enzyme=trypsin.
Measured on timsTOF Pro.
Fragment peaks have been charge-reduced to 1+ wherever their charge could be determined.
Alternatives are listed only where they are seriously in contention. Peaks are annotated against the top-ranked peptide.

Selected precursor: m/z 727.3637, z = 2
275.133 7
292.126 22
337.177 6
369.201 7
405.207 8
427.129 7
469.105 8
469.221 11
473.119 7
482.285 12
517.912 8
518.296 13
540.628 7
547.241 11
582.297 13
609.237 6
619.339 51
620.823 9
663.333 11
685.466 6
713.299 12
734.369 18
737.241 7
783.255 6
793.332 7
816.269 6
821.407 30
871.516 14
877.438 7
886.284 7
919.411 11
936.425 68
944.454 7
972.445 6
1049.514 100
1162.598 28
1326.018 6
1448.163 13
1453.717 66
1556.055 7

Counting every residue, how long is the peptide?
13 residues in total.

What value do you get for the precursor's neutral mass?
1452.713 Da, where the mass equals 2 times (m/z − 1.00728).

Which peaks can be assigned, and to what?
1049.514 is y9; 936.425 is y8; 1453.717 is precursor; 619.339 is y5; 821.407 is y7; 1162.598 is y10; 292.126 is b3; 734.369 is y6; 518.296 is b5; 482.285 is y4; 919.411 is y8-NH3; 663.333 is y11++; 405.207 is b4; 369.201 is y3; 972.445 is b9

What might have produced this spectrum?
GAYIIDSDHLGHR
Estimated confidence: 99%
Also possible: none in contention

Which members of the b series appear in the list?
b3, b4, b5 and b9.

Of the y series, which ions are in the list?
y3, y4, y5, y6, y7, y8, y9, y10 and y11.

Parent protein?
Bifunctional coenzyme A synthase (Coasy, Q9DBL7), residues 381 to 393.

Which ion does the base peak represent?
What appears at m/z 1049.514 is y9, namely the last 9 residues (IDSDHLGHR), charge 1+.